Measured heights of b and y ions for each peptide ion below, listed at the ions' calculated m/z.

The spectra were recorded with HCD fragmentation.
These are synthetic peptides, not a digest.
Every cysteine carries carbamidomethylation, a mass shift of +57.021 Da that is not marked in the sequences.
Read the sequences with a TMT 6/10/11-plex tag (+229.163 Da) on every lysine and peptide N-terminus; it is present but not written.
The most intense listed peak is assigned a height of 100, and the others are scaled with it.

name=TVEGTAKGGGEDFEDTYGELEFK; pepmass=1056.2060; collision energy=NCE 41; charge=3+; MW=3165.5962
Ion m/z|Intensity|label
331.218|87|b1
376.276|100|y1
430.286|45|b2
523.344|87|y2
559.329|56|b3
573.350|18|b7^2
601.861|6|b8^2
616.350|19|b4
630.372|5|b9^2
652.387|44|y3
658.882|6|b10^2
717.398|28|b5
723.404|15|b11^2
765.471|26|y4
780.917|64|b12^2
788.435|17|b6
854.451|8|b13^2
894.513|9|y5
918.973|8|b14^2
951.535|30|y6
976.486|30|b15^2
1027.010|4|b16^2
1114.598|10|y7
1145.693|5|b7
1201.574|4|b19^2
1215.646|12|y8
1330.673|4|y9

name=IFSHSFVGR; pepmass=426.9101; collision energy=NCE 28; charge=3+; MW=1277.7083
Ion m/z|Intensity|label
175.119|8|y1
232.140|8|y2
331.209|24|y3
343.254|12|b1
351.688|15|y6^2
357.710|36|b4^2
395.204|3|y7^2
401.226|31|b5^2
468.738|3|y8^2
474.761|3|b6^2
478.277|50|y4
490.323|22|b2
524.295|2|b7^2
552.806|3|b8^2
565.309|100|y5
577.355|78|b3
702.368|3|y6
714.414|2|b4
789.400|2|y7

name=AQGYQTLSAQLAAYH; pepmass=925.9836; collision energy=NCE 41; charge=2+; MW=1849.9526
Ion m/z|Intensity|label
156.077|100|y1
301.207|13|b1
319.140|18|y2
390.177|5|y3
429.266|12|b2
461.214|2|y4
486.287|15|b3
649.351|17|b4
777.409|18|b5
878.457|14|b6
991.541|7|b7
1078.573|6|b8
1149.610|3|b9
1277.669|4|b10

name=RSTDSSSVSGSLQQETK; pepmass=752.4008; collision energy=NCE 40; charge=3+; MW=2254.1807
Ion m/z|Intensity|label
237.155|3|b2^2
239.165|2|y2^2
345.193|45|b4^2
376.276|86|y1
386.271|9|b1
388.709|7|b5^2
432.225|12|b6^2
475.741|47|b7^2
477.323|100|y2
525.275|19|b8^2
568.791|25|b9^2
574.351|4|b3
597.302|32|b10^2
603.830|2|y9^2
606.366|65|y3
640.818|26|b11^2
689.378|55|b4
697.360|4|b12^2
734.425|54|y4
761.389|9|b13^2
776.410|4|b5
862.483|21|y5
935.466|4|y16^2
950.474|30|b7
975.567|6|y6
1049.542|10|b8
1136.574|6|b9
1193.596|9|b10
1206.653|5|y9
1280.628|13|b11
1393.712|7|b12

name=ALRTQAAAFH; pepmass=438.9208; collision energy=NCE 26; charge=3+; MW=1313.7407
Ion m/z|Intensity|label
156.077|73|y1
285.700|2|b3^2
303.145|6|y2
374.182|1|y3
414.291|1|b2
435.772|2|b6^2
445.219|2|y4
471.290|11|b7^2
506.809|67|b8^2
516.257|2|y5
580.343|100|b9^2
1012.610|5|b8

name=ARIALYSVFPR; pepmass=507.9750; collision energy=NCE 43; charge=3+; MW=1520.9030
Ion m/z|Intensity|label
175.119|73|y1
210.124|2|y3^2
229.158|61|b2^2
272.172|46|y2
285.700|5|b3^2
301.207|17|b1
321.218|22|b4^2
377.760|20|b5^2
419.240|37|y3
457.308|8|b2
459.292|45|b6^2
502.808|100|b7^2
518.309|29|y4
552.342|30|b8^2
570.393|4|b3
605.341|84|y5
611.359|4|y10^2
625.877|6|b9^2
641.430|7|b4
754.514|6|b5
768.404|54|y6
881.488|18|y7
917.577|7|b6
952.525|19|y8
1004.609|20|b7
1065.609|8|y9
1103.677|4|b8

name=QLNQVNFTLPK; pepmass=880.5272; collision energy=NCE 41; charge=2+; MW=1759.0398
Ion m/z|Intensity|label
358.229|65|b1
376.276|26|y1
471.313|25|b2
473.328|100|y2
585.356|32|b3
586.413|7|y3
687.460|6|y4
713.414|43|b4
812.483|17|b5
834.529|3|y5
926.526|20|b6
948.572|4|y6
1047.640|2|y7
1073.594|8|b7
1174.642|4|b8
1287.726|1|b9

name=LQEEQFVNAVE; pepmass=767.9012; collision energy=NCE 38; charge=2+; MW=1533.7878
Ion m/z|Intensity|label
148.060|10|y1
247.129|11|y2
343.254|12|b1
471.313|17|b2
600.355|26|b3
729.398|33|b4
857.457|100|b5
1004.525|57|b6
1103.593|10|b7
1217.636|8|b8
1288.673|2|b9

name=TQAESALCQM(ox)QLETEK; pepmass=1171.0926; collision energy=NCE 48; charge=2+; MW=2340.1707
Ion m/z|Intensity|label
331.218|76|b1
376.276|59|y1
459.276|100|b2
505.318|26|y2
530.314|53|b3
606.366|25|y3
659.356|84|b4
735.409|11|y4
746.388|77|b5
817.425|59|b6
848.493|5|y5
930.509|23|b7
976.551|4|y6
1090.540|7|b8

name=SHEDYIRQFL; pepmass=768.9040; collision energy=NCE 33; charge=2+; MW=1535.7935
Ion m/z|Intensity|label
317.202|36|b1
431.201|18|b5^2
454.261|18|b2
563.330|9|y4
565.793|64|b7^2
583.304|18|b3
629.823|18|b8^2
698.331|100|b4
703.357|27|b9^2
839.477|82|y6
861.394|18|b5
954.504|18|y7
974.478|18|b6
1083.547|18|y8
1220.606|18|y9

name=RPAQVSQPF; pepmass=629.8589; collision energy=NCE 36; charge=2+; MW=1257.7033
Ion m/z|Intensity|label
166.086|10|y1
263.139|100|y2
341.714|10|b4^2
386.271|14|b1
391.248|7|b5^2
434.764|24|b6^2
498.793|49|b7^2
547.319|4|b8^2
554.361|3|b3
682.420|8|b4
781.488|5|b5
868.520|19|b6
996.579|29|b7

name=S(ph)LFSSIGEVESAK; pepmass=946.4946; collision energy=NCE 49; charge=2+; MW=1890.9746
Ion m/z|Intensity|label
376.276|100|y1
397.169|34|b1
447.313|31|y2
534.345|40|y3
663.387|20|y4
762.456|11|y5
948.520|9|y7